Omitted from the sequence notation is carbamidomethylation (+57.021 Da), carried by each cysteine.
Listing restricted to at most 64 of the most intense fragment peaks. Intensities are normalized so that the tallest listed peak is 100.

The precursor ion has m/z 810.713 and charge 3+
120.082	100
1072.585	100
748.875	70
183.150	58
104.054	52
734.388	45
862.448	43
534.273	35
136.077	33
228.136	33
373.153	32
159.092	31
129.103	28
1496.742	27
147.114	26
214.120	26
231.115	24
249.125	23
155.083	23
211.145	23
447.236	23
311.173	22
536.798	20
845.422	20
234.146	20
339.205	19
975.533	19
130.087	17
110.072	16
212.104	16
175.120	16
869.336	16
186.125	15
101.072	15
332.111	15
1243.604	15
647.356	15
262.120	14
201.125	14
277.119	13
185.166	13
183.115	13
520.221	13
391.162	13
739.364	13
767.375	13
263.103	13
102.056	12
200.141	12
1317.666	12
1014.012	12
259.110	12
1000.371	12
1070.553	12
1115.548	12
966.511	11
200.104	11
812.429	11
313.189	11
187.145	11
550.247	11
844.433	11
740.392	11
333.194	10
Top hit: EFNFSDEMINMPIQSLSGGWK
Confidence: 0.99
Modifications: none
Calculated monoisotopic mass: 2429.1032 Da
Protein match: Elongation factor 3 (CEF3, P25997)
Position in protein: 534-554
Measured neutral mass: 2429.117 Da
Order taken from the database: E1-F2, F4-E7, N10-M11
Ions assigned:
120.082	100 imm. F
1072.585	100 y(10)
748.875	70 ?
183.150	58 PI-CO internal
104.054	52 imm. M
734.388	45 y(7)
862.448	43 y(8)
534.273	35 y(5)
136.077	33 ?
228.136	33 IN internal
373.153	32 b(3)-H2O
159.092	31 imm. W
129.103	28 y(1)-H2O
1496.742	27 ?
147.114	26 y(1)
214.120	26 ?
231.115	24 ?
249.125	23 a(2)
155.083	23 ?
211.145	23 PI internal
447.236	23 y(4)
311.173	22 ?
536.798	20 y(10)(2+)
845.422	20 y(8)-NH3
234.146	20 ?
339.205	19 PIQ internal
975.533	19 y(9)
130.087	17 y(1)-NH3
110.072	16 ?
212.104	16 ?
175.120	16 ?
869.336	16 b(7)
186.125	15 ?
101.072	15 imm. Q
332.111	15 SDE internal
1243.604	15 ?
647.356	15 y(6)
262.120	14 FN internal
201.125	14 SL internal
277.119	13 b(2)
185.166	13 ?
183.115	13 SL-H2O internal
520.221	13 b(4)-H2O
391.162	13 b(3)
739.364	13 ?
767.375	13 ?
263.103	13 ?
102.056	12 a(1)
200.141	12 IN-CO internal
1317.666	12 y(12)
1014.012	12 ?
259.110	12 b(2)-H2O
1000.371	12 b(8)
1070.553	12 ?
1115.548	12 ?
966.511	11 ?
200.104	11 ?
812.429	11 ?
313.189	11 ?
187.145	11 ?
550.247	11 ?
844.433	11 y(8)-H2O
740.392	11 ?
333.194	10 y(2)

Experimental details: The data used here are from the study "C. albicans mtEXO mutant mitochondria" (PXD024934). The analysed material came from Candida albicans. Sample conditions: material: isolated mitochondria; extract: FASP trypsin digest. The proteins had been digested by trypsin. Acquisition: HCD on LTQ Orbitrap Elite.